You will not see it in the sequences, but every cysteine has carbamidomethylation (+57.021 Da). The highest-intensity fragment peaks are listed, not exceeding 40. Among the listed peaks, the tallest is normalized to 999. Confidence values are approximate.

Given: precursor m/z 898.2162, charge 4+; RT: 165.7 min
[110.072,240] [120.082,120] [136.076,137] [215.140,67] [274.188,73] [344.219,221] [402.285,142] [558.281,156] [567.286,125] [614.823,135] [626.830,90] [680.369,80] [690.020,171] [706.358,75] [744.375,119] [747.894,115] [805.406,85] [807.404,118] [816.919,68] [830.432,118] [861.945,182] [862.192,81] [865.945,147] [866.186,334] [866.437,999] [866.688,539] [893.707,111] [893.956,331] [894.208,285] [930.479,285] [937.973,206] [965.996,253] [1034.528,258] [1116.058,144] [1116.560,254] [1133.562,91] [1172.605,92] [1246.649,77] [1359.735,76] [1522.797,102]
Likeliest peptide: SRGIYETPAGTILYHAHLDIEAFTMDREVRK
Certainty: 99%
Mods: none
Chemical formula: C159H249N45O48S
Calculated mass: 3588.8147 Da
Mass error: +5.8 ppm
Matched intensity: 65%
Backbone bonds with an ion: 14 of 30
Protein match: Argininosuccinate synthase (ASS1, P00966)
Precursor neutral mass: 3588.836 Da
Residues the ladder does not order: S1-E6, P8-T11, I20-E21, A22-D26, R27-E28, V29-K31
Peaks accounted for:
[110.072,240](imm H) [120.082,120](imm F) [136.076,137](imm Y) [215.140,67](TI internal) [274.188,73](?) [344.219,221](y5++) [402.285,142](y3+) [558.281,156](b11-H2O++) [567.286,125](b11++) [614.823,135](b12-H2O++) [626.830,90](y10++) [680.369,80](b13++) [690.020,171](y17+++) [706.358,75](b6+) [744.375,119](y18+++) [747.894,115](y12++) [805.406,85](y13++) [807.404,118](b7+) [816.919,68](?) [830.432,118](b15++) [861.945,182](y14++) [862.192,81](?) [865.945,147](b16++) [866.186,334](?) [866.437,999](?) [866.688,539](?) [893.707,111](precursor-H2O++++) [893.956,331](precursor-NH3++++) [894.208,285](precursor-NH3++++ 13C) [930.479,285](y15++) [937.973,206](?) [965.996,253](y16++) [1034.528,258](?) [1116.058,144](y18++) [1116.560,254](y18++ 13C) [1133.562,91](b11+) [1172.605,92](y19++) [1246.649,77](b12+) [1359.735,76](b13+) [1522.797,102](b14+)

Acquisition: Taxon: Homo sapiens. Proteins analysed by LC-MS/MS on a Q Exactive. Sample details: method: Q Exactive, LC-MS/MS. Digestion protease: trypsin. Fragmentation mode: HCD.